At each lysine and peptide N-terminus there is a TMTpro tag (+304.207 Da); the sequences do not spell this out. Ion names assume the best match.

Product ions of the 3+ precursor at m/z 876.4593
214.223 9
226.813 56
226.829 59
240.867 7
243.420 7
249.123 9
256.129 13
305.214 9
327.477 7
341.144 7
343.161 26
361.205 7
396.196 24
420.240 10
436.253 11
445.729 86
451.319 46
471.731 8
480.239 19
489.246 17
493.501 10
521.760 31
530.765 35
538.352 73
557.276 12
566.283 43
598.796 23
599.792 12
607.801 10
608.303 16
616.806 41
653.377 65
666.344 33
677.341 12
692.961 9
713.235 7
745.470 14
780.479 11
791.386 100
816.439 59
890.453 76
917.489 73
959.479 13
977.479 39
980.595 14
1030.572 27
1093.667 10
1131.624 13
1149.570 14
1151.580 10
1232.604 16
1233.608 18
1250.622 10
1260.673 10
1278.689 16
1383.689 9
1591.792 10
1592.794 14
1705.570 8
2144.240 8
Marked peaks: y1 +K 451.319; y2 +S 538.352; y3 +D 653.377; y4 +Y 816.439; y5 +T 917.489; y6 +I 1030.572; y7 +T 1131.624; y8 +F 1278.689; b1 +D 420.240; b4 +EAG 677.341; b5 +N 791.386; b6 +V 890.453; b7 +S 977.479; b9 +TA 1149.570; b10 +T 1250.622; y8-H2O 1260.673; b7-H2O 959.479; b10-H2O 1232.604; int(FT) 249.123; whole tag 305.214; b10-H2O iso1 1233.608
Putative peptide: DEAGNVSTATVFTITYDSK, 99%
PTMs: only the fixed ones
Calculated mass: 2626.3623 Da
Intensity explained: 48%
Bond coverage: 15 of 18
Source protein: Putative hemagglutinin/hemolysin-related protein (Bd0209, Q6MR86)
Taxon: Bdellovibrio bacteriovorus
Neutral mass: 2626.356 Da
Residues whose order the peaks leave open: E2-G4, T8-A9

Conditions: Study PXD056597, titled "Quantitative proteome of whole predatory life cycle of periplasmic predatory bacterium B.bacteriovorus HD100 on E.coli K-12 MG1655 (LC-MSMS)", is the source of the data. In terms of species, the sample is from Bdellovibrio bacteriovorus HD100. Experimental condition: strain: HD100 and K-12 MG1655; material: cell pellet; genotype: wild type; medium: Ca/HEPES buffer. Protein digestion was performed with trypsin. What were the spectra measured on? Orbitrap Fusion Lumos.